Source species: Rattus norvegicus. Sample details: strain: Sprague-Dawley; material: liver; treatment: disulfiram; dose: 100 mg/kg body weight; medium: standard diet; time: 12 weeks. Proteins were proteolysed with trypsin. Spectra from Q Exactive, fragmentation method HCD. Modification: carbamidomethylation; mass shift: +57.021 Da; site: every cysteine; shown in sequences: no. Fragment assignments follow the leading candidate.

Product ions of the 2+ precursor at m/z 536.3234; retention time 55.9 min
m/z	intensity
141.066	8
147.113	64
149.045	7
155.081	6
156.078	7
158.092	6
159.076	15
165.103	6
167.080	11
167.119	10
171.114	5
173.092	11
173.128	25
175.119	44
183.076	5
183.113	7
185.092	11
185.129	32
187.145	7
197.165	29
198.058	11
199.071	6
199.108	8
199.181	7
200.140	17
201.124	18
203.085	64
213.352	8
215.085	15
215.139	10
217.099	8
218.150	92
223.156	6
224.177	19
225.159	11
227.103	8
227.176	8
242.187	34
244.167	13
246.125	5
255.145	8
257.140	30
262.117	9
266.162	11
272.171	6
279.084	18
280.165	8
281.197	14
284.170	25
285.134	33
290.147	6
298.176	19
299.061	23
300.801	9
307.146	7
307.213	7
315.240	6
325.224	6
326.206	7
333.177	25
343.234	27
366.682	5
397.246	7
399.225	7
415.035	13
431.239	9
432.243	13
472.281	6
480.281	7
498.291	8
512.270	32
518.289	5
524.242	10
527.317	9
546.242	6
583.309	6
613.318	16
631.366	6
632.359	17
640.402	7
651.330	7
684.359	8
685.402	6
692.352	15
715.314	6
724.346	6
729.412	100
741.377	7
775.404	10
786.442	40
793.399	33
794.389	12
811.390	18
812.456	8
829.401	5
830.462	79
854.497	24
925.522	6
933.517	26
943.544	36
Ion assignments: 147.113: y1; 218.150: y2; 333.177: y3; 432.243: y4; 632.359: y6; 729.412: y7; 830.462: y8; 943.544: y9; 472.281: y9(2+); 242.187: b2; 343.234: b3; 527.317: b5; 640.402: b6; 854.497: b8; 200.140: y2-H2O; 201.124: y2-NH3; 812.456: y8-H2O; 224.177: b2-H2O; 225.159: b2-NH3; 325.224: b3-H2O; 326.206: b3-NH3; 315.240: a3; 280.165: int PSL-H2O; 298.176: int PSL; 397.246: int PSLV; 399.225: int LTPS; 512.270: int PSLVD; 583.309: int PSLVDA
Best candidate: KLTPSLVDAK (firm)
Modified residues: none
Molecular formula: C48H86N12O15
Intensity explained: 43%
Bonds covered: 9 of 9